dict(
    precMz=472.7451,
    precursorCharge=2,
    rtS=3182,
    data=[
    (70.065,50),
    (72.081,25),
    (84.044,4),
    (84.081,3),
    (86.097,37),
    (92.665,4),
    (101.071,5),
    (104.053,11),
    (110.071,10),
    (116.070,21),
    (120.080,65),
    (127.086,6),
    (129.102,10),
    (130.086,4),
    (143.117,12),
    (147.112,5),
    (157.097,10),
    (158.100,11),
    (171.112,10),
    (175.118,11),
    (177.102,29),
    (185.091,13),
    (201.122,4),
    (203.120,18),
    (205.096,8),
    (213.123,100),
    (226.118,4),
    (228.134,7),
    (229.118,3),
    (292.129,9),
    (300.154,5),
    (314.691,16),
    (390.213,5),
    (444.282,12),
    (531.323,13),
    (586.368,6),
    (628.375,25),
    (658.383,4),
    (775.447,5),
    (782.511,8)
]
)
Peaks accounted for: y1 (116.070) | y2 (213.123) | y3 (300.154) | b2 (205.096) | a2 (177.102) | int GV-CO (129.102) | int GV (157.097) | int SP (185.091) | int VQ (228.134) | immonium P (70.065) | immonium V (72.081) | immonium Q-NH3 (84.044) | immonium Q (101.071) | immonium F (120.080)
Hits:
  GFGGVQVSPP	45%
Neutral mass: 943.476 Da

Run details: The sample originates from Homo sapiens. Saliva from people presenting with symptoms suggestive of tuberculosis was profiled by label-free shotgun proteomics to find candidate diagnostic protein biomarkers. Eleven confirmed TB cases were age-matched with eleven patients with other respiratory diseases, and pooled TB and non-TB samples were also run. Experimental condition: material: saliva. Digestion protease: trypsin. The fragmentation method was HCD, and the measurements were made on Q Exactive.